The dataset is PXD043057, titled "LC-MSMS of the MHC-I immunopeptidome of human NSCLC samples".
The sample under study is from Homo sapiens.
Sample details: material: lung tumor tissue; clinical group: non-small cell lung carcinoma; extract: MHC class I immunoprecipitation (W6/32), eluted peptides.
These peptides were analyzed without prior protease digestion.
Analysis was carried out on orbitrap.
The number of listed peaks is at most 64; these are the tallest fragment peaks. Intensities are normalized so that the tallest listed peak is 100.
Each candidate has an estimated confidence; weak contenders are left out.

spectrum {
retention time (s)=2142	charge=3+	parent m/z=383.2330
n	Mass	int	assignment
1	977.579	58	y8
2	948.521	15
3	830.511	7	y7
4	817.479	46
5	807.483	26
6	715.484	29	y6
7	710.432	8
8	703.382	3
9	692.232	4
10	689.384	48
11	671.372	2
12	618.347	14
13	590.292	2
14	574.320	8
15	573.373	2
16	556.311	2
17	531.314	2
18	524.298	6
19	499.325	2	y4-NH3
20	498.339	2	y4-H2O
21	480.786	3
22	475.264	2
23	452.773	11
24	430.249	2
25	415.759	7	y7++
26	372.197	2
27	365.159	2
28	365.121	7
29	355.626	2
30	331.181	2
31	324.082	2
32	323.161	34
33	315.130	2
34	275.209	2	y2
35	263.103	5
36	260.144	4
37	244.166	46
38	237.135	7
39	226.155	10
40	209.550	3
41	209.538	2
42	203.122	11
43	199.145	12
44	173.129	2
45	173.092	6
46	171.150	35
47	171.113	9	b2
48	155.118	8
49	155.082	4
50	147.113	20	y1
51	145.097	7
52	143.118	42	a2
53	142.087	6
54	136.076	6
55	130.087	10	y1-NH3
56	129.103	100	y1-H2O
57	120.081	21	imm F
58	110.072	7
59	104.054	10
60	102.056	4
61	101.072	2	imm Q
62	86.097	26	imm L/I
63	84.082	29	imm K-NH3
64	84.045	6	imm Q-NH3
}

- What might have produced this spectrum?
  AVFDAKQLKK
Posterior probability: 99%
Further peaks fit a co-eluting peptide: VVMKASSSLPK/3 at m/z 382.89, with 199.145 b2, 244.166 y2, 531.314 y5, 618.347 y6, 689.384 y7, 703.382 b7, 817.479 y8, 948.521 y9